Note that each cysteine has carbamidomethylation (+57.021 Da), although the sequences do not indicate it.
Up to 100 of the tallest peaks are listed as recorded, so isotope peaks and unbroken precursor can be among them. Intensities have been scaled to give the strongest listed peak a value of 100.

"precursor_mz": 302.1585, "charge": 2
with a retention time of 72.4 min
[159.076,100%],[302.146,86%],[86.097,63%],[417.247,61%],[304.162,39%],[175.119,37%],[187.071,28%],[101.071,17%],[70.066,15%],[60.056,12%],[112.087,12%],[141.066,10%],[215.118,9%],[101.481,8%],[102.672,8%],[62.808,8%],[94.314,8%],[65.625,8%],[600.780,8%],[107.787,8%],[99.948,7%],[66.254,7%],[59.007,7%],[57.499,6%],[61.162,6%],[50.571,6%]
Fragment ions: a2 = 159.076, b2 = 187.071, y5 = 417.247
Plausible peptides:
- ADAAAGK: 0.55
Neutral mass: 602.302 Da

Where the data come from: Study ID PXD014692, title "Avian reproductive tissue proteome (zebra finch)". Source species: Taeniopygia guttata. Proteolysis: trypsin. Spectra from Q Exactive, fragmentation method HCD.